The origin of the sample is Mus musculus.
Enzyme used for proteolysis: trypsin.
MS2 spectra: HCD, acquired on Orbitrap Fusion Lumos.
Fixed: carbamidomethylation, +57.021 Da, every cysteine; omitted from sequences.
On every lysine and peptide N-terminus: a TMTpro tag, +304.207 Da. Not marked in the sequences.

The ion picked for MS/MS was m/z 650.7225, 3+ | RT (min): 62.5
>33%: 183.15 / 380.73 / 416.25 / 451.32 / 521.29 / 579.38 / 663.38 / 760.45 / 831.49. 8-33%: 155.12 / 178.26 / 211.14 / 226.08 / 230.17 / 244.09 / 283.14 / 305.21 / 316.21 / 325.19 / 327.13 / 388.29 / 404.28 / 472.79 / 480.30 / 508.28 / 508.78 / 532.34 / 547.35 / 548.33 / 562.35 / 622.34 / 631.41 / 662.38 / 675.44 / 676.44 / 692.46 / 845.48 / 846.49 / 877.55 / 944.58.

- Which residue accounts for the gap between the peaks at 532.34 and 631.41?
  A gap of 99.07 fits valine (V), residue mass 99.07.

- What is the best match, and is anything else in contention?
  - VQVEAIEGGALQK	almost certain, 99%

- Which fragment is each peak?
  226.08 (internal EGG-H2O), 244.09 (internal EGG), 305.21 (tag ion), 404.28 (b1), 451.32 (y1), 532.34 (b2), 562.35 (y2-NH3), 579.38 (y2), 631.41 (b3), 675.44 (y3-NH3), 692.46 (y3), 760.45 (b4), 831.49 (b5), 877.55 (y6), 944.58 (b6)

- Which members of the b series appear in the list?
  b1, b2, b3, b4, b5 and b6.

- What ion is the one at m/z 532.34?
  The annotation at m/z 532.34 is b2, which stands for the first 2 residues (VQ), charge 1+.